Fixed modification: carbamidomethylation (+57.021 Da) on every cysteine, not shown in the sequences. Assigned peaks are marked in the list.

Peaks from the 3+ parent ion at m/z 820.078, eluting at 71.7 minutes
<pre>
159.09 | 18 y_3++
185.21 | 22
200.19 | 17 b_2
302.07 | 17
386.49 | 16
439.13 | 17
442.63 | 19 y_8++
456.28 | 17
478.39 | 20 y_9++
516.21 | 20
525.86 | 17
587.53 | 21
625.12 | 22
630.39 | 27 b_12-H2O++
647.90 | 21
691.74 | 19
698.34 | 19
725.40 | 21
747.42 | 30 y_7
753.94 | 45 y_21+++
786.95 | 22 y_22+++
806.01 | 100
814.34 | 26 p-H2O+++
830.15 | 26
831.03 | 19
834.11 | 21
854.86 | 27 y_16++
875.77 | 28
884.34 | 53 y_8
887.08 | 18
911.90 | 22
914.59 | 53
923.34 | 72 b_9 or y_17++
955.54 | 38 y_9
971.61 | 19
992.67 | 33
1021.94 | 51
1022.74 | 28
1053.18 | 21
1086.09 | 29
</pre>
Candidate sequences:
#1 (+43.01)-GVGEVEHATPEQILAHPDFAAAR (prob. 35%)
Observed mass: 2457.212 Da

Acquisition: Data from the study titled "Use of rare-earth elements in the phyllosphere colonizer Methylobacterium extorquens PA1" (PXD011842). Biological source: Methylorubrum extorquens PA1. Digestion enzyme: trypsin. Acquisition details: instrument Orbitrap Fusion, fragmentation HCD. Fragment m/z values are accurate only to about 0.5.